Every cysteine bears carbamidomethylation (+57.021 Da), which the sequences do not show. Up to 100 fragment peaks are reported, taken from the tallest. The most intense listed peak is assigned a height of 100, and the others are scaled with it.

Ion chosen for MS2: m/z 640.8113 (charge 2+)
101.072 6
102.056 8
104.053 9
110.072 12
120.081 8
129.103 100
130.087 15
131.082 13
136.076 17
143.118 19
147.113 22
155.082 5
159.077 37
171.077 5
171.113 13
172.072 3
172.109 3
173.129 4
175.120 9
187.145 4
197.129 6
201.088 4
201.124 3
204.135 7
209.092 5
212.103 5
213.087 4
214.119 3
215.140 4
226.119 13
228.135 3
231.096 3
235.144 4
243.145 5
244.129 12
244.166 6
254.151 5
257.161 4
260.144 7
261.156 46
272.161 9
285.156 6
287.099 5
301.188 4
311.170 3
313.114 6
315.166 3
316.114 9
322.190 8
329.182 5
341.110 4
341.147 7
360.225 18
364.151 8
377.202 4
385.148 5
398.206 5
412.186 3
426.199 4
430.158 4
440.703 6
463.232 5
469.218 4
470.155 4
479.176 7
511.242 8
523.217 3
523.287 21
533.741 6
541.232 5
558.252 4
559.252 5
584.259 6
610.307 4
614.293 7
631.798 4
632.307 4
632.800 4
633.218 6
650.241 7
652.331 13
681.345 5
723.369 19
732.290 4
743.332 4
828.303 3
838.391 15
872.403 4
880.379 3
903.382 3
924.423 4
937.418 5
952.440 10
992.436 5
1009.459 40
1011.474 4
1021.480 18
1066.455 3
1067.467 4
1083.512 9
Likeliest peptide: TGLGNDAEYVNK [very strong, 99%]
Molecular formula: C54H85N15O21; Monoisotopic mass: 1279.6044 Da; Bonds covered: 10 of 11; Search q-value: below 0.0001; Order not fixed by the main ion series: T1-G2
Identified fragments: y1-18 = 129.103, y2 = 261.156, y9 = 1009.459, b2 = 159.077, y1 = 147.113, y4 = 523.287, y6 = 723.369, internal GL-28 = 143.118, y3 = 360.225, immonium Y = 136.076, y7 = 838.391, y1-17 = 130.087, internal GL = 171.113, a2 = 131.082, y5 = 652.331, y2-17 = 244.129, y8 = 952.440, internal DAE = 316.114, b3 = 272.161, internal AEY = 364.151, immonium E = 102.056, internal DAEY = 479.176, a3 = 244.166, internal LGN = 285.156, y2-18 = 243.145, internal GND = 287.099, y9-17 = 992.436, b4 = 329.182, b3-18 = 254.151, b5-17 = 426.199, a4 = 301.188, internal NDAE = 430.158, b6 = 558.252, internal AE = 201.088, internal VN = 214.119, internal GLG = 228.135, b9-18 = 903.382, internal GN = 172.072, b4-18 = 311.170

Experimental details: Digest: trypsin. Which fragmentation method? HCD.